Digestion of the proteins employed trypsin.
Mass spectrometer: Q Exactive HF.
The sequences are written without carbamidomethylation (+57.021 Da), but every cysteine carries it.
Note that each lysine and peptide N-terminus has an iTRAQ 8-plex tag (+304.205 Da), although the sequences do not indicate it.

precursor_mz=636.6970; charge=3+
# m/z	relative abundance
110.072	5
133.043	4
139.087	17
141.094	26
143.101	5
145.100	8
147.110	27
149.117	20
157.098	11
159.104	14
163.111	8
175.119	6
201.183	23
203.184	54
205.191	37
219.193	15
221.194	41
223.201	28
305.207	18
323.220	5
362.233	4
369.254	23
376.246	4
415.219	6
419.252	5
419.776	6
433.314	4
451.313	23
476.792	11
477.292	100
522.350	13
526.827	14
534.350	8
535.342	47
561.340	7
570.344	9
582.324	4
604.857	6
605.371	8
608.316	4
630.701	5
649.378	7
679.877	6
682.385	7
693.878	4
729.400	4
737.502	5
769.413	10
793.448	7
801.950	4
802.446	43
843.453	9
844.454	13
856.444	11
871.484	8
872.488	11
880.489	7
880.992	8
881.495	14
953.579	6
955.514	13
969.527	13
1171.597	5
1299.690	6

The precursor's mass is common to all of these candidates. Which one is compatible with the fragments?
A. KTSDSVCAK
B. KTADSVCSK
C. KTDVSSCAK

C

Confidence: probable, 90%
Peak identities: immonium C(cam) (133.043), b1(2+) (369.254), b2(2+) (419.776), y1 (451.313), b3(2+) (477.292), y2 (522.350), b4(2+) (526.827), b5-H2O(2+) (561.340), b5(2+) (570.344), b6-H2O(2+) (604.857), p-H2O(3+) (630.701), y3 (682.385), b7(2+) (693.878), b8(2+) (729.400), b1 (737.502), y4 (769.413), y5 (856.444), b3 (953.579), y6 (955.514), y8 (1171.597)